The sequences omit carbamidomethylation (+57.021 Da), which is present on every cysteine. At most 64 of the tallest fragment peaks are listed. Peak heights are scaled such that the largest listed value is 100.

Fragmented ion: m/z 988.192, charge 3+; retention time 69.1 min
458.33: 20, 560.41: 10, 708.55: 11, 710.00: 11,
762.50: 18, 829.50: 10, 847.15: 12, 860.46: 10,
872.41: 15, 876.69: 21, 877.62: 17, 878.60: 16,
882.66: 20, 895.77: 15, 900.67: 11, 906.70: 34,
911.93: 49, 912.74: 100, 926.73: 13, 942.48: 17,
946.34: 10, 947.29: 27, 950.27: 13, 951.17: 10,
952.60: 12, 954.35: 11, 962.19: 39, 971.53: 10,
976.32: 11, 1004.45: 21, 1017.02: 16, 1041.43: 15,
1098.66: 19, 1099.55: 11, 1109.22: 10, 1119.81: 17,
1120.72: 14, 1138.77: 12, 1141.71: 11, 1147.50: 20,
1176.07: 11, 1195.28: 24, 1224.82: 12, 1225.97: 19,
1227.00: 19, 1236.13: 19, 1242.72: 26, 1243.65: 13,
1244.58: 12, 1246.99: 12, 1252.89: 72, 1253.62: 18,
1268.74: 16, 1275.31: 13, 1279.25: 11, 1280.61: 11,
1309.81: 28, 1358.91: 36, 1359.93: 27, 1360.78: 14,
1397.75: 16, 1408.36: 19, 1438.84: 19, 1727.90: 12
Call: IDGNLVIRPYTPVSSDDDKGFVDLVVK with an M+1 precursor [very likely, 85%]
Modified residues: none | Molecular formula: C133H213N33O43 | Theoretical neutral mass: 2960.5495 Da | Bond coverage: 11 of 26 | From protein: NADH-cytochrome b5 reductase 3 (Cyb5r3, Q9DCN2) | Protein's organism: Mus musculus | Neutral mass: 2961.554 Da (M+1 peak)
Peak annotations:
458.33: 20 y4, 560.41: 10 y10²⁺, 708.55: 11 unknown, 710.00: 11 y13-H2O²⁺,
762.50: 18 y14²⁺, 829.50: 10 unknown, 847.15: 12 unknown, 860.46: 10 y16²⁺,
872.41: 15 unknown, 876.69: 21 y8, 877.62: 17 unknown, 878.60: 16 unknown,
882.66: 20 unknown, 895.77: 15 unknown, 900.67: 11 unknown, 906.70: 34 unknown,
911.93: 49 y25³⁺, 912.74: 100 unknown, 926.73: 13 unknown, 942.48: 17 unknown,
946.34: 10 unknown, 947.29: 27 unknown, 950.27: 13 unknown, 951.17: 10 unknown,
952.60: 12 unknown, 954.35: 11 unknown, 962.19: 39 unknown, 971.53: 10 unknown,
976.32: 11 unknown, 1004.45: 21 unknown, 1017.02: 16 unknown, 1041.43: 15 unknown,
1098.66: 19 unknown, 1099.55: 11 unknown, 1109.22: 10 unknown, 1119.81: 17 y10,
1120.72: 14 y10 M+1, 1138.77: 12 unknown, 1141.71: 11 b10, 1147.50: 20 unknown,
1176.07: 11 unknown, 1195.28: 24 b22²⁺, 1224.82: 12 unknown, 1225.97: 19 unknown,
1227.00: 19 unknown, 1236.13: 19 unknown, 1242.72: 26 b11, 1243.65: 13 b11 M+1,
1244.58: 12 unknown, 1246.99: 12 unknown, 1252.89: 72 b23²⁺, 1253.62: 18 unknown,
1268.74: 16 unknown, 1275.31: 13 unknown, 1279.25: 11 unknown, 1280.61: 11 unknown,
1309.81: 28 unknown, 1358.91: 36 b25²⁺, 1359.93: 27 unknown, 1360.78: 14 unknown,
1397.75: 16 unknown, 1408.36: 19 b26²⁺, 1438.84: 19 b13, 1727.90: 12 b16

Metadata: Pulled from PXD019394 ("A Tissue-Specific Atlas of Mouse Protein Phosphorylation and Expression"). Material from Mus musculus was analysed. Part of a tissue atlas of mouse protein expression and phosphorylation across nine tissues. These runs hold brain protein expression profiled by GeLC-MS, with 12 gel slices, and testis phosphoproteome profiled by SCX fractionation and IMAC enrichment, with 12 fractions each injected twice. Sample details: run type: fraction series; material: brain; extract: whole proteome, in-gel tryptic digest; fraction: 10. Enzymatic digestion was performed using trypsin. For these measurements the instrument was LTQ Orbitrap and fragmentation was done by CID. Fragment masses are of low resolution, good to about 0.5 m/z.